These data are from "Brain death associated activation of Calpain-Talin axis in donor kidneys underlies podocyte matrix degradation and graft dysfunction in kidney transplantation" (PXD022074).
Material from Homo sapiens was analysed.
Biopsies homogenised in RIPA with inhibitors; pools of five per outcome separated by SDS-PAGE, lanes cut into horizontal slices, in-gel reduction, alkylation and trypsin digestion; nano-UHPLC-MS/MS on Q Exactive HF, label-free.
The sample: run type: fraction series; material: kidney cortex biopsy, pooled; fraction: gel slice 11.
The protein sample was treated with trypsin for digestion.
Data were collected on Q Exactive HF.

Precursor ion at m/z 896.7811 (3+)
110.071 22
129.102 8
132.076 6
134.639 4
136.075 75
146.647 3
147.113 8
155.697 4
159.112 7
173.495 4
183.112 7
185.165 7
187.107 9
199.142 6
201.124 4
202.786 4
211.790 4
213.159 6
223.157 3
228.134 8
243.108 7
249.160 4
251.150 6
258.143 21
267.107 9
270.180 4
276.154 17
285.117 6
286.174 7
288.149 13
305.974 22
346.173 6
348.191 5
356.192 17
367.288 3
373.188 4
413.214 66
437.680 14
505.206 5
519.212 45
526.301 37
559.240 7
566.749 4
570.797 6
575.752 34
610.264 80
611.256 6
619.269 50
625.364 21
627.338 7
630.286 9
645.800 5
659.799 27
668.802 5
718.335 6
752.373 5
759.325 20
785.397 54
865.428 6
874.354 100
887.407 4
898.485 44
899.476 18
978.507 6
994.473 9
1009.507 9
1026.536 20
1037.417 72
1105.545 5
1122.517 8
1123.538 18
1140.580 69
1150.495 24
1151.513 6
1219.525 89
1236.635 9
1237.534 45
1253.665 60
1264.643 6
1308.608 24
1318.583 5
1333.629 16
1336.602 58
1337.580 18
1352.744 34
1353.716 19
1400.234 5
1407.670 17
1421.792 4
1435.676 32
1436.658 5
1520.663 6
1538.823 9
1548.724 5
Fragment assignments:
* 147.113 = y1
* 276.154 = y2
* 413.214 = y3
* 526.301 = y4
* 625.364 = y5
* 785.397 = y6
* 898.485 = y7
* 1026.536 = y8
* 1140.580 = y9
* 570.797 = y9²⁺
* 1253.665 = y10
* 627.338 = y10²⁺
* 1352.744 = y11
* 1538.823 = y13
* 288.149 = b2
* 559.240 = b4
* 630.286 = b5
* 759.325 = b6
* 874.354 = b7
* 437.680 = b7²⁺
* 1037.417 = b8
* 519.212 = b8²⁺
* 1150.495 = b9
* 575.752 = b9²⁺
* 1237.534 = b10
* 619.269 = b10²⁺
* 1336.602 = b11
* 668.802 = b11²⁺
* 1435.676 = b12
* 718.335 = b12²⁺
* 129.102 = y1-H2O
* 258.143 = y2-H2O
* 1009.507 = y8-NH3
* 1123.538 = y9-NH3
* 1236.635 = y10-NH3
* 899.476 = y15-NH3²⁺
* 566.749 = b9-H2O²⁺
* 1219.525 = b10-H2O
* 610.264 = b10-H2O²⁺
* 1318.583 = b11-H2O
* 659.799 = b11-H2O²⁺
* 887.407 = b15-NH3²⁺
* 1308.608 = a11
* 1407.670 = a12
* 159.112 = SV-CO internal
* 183.112 = LS-H2O internal
* 185.165 = VL-CO internal
* 187.107 = SV internal
* 199.142 = VV internal
* 201.124 = LS internal
* 213.159 = VL internal
* 223.157 = LH-CO internal
* 228.134 = LN internal
* 243.108 = NQ internal
* 251.150 = LH internal
* 267.107 = HE internal
* 286.174 = SVV internal
* 356.192 = LNQ internal
* 373.188 = LC(cam)V internal
* 110.071 = Imm-H
* 136.075 = Imm-Y
Peptide: RMPC(pam)AEDYLSVVLNQLC(cam)VLHEK (likely, 70%)